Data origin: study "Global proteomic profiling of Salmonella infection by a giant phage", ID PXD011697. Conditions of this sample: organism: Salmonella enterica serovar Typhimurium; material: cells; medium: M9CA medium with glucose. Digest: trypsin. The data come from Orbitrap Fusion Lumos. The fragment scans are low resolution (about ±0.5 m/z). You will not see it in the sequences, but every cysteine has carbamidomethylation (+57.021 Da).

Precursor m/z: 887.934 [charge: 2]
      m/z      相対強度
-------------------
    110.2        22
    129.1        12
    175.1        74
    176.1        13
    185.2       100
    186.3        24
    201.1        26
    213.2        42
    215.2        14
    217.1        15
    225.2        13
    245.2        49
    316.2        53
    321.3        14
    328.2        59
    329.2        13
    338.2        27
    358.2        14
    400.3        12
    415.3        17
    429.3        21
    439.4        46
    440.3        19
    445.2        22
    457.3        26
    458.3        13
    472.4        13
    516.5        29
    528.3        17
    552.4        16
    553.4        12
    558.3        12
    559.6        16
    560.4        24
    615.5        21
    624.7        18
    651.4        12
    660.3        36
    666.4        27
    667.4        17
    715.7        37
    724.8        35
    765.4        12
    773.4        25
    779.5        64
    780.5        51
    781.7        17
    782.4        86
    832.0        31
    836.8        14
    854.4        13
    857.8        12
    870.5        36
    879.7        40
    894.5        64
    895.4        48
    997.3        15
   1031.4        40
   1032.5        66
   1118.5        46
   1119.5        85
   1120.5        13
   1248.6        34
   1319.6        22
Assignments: 175.1 y1, 338.2 y2, 439.4 y3, 552.4 y4, 666.4 y5, 779.5 y6, 894.5 y7, 1031.4 y8, 516.5 y8++, 1118.5 y9, 724.8 y12++, 213.2 b2, 328.2 b3, 457.3 b4, 528.3 b5, 321.3 y2-NH3, 615.5 y10-H2O++, 1319.6 b12-NH3, 185.2 a2, 429.3 a4, 110.2 immonium H, 440.3 y3 isotope
Candidate: LVDEAESHDLNLTYR [confident]
Formula: C76H119N21O28
Theoretical neutral mass: 1773.8533 Da
Explained intensity: 43%
Backbone bonds with an ion: 13 of 14
Residues the ladder does not order: L1-V2